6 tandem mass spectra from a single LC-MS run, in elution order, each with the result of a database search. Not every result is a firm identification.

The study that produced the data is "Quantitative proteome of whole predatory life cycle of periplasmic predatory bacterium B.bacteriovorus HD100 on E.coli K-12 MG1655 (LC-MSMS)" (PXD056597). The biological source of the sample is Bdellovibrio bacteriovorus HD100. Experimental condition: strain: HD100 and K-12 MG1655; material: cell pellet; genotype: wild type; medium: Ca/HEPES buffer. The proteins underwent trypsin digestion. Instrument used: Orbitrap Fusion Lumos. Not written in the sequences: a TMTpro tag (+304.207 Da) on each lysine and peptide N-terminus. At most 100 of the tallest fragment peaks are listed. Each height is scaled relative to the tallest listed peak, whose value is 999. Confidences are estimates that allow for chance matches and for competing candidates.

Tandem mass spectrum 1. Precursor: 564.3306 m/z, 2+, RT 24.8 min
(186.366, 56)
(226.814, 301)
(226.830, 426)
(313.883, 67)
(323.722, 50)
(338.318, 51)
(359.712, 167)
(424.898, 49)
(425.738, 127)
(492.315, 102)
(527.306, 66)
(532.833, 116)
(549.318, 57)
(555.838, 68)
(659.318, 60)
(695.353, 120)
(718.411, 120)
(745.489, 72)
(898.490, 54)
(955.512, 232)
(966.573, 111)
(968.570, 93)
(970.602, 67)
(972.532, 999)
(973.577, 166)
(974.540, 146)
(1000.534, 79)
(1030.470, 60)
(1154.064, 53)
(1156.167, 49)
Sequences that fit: no reliable match
Observed mass: 1126.647 Da

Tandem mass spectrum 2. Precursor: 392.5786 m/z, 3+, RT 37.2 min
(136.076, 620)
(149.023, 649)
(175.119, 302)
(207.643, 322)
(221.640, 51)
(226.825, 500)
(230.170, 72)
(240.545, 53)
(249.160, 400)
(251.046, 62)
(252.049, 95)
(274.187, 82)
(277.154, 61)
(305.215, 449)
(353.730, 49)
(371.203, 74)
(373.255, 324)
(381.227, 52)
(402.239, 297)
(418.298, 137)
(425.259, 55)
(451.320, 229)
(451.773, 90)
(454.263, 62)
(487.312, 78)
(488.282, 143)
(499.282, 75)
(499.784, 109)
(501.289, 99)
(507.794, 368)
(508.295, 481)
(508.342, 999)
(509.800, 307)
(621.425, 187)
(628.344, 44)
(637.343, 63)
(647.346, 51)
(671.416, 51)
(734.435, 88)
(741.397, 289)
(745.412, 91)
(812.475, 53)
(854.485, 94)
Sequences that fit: {"LNRDVVR": "85%", "something unlisted": "15%"}
Monoisotopic mass: 1174.7107 Da
Share of listed intensity explained: 26%
Protein: Two component response regulator (ragA, Q6MHZ0)
Organism: Bdellovibrio bacteriovorus
Observed mass: 1174.714 Da
Residues the ladder does not order: N2-R3
Peak identities: 175.12: y1, 274.19: y2, 373.26: y3, 488.28: y4, 418.30: b1, 402.24: b4++, 451.77: b5++, 741.40: y6-NH3, 371.20: y6-NH3++, 671.42: b3-NH3, 305.22: cleaved tag

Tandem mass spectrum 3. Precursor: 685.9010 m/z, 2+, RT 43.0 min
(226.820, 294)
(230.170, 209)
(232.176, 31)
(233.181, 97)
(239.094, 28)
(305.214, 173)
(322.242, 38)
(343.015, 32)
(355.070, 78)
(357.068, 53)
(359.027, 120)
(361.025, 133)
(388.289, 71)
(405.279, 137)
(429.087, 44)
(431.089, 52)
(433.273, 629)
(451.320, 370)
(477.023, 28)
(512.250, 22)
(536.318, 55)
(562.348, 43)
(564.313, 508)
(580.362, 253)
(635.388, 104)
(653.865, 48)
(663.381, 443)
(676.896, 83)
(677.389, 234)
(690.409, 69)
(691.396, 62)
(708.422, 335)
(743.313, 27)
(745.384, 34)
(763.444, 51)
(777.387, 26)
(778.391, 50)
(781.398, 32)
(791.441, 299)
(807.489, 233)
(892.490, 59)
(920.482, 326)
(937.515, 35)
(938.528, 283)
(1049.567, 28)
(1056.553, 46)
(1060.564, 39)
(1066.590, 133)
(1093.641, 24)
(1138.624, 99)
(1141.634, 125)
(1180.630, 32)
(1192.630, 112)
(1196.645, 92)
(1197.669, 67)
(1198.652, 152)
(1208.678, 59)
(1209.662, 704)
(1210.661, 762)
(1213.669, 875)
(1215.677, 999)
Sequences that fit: unassigned
Observed mass: 1369.787 Da

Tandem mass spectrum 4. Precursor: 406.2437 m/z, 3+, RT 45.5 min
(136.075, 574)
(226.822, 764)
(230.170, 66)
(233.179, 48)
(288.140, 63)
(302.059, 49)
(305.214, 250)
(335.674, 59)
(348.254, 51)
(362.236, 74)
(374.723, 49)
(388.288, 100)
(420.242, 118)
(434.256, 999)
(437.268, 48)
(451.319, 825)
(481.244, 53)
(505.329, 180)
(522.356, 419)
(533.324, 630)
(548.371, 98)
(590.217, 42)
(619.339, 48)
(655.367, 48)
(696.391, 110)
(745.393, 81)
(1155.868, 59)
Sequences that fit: not identified
Observed mass: 1215.709 Da

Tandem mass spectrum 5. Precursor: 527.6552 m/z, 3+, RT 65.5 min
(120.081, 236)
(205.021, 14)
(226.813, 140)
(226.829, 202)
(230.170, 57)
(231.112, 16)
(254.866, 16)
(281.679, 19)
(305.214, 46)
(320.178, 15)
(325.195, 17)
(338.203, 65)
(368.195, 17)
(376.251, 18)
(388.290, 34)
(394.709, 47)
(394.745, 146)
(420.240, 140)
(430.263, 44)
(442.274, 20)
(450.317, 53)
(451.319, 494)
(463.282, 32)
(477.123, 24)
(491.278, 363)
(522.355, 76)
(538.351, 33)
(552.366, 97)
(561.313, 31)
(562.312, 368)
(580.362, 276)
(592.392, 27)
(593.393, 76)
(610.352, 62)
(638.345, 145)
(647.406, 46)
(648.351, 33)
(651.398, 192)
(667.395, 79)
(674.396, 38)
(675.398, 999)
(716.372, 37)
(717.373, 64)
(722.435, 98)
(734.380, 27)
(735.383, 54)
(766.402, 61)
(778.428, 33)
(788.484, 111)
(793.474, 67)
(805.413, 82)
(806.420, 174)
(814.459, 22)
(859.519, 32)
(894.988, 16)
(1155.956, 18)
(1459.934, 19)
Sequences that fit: {"EQILAAAEK": "99%"}
Monoisotopic mass: 1579.9431 Da
Share of listed intensity explained: 48%
Protein: tRNA pseudouridine synthase B (truB, A0A150WLY6)
Organism: Bdellovibrio bacteriovorus
Observed mass: 1579.944 Da
Residues the ladder does not order: E1-Q2
Peak identities: 451.32: y1, 580.36: y2, 651.40: y3, 722.44: y4, 793.47: y5, 562.31: b2, 675.40: b3, 788.48: b4, 859.52: b5, 281.68: y2-H2O++, 647.41: a3, 305.21: cleaved tag
Probable co-eluting peptide: DAFQFDTK, charge 3, m/z 527.29; its peaks: 491.28: b2, 552.37: y2, 638.35: b3, 667.40: y3, 766.40: b4, 814.46: y4

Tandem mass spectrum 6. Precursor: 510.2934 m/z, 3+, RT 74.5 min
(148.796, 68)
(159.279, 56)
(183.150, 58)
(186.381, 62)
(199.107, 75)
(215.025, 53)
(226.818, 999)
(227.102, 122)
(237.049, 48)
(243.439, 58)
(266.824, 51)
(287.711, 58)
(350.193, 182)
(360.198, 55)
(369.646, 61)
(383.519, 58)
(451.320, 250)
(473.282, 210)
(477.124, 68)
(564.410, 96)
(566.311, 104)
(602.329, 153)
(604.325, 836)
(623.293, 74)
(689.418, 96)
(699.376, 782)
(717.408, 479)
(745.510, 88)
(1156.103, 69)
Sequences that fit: unidentified
Observed mass: 1527.858 Da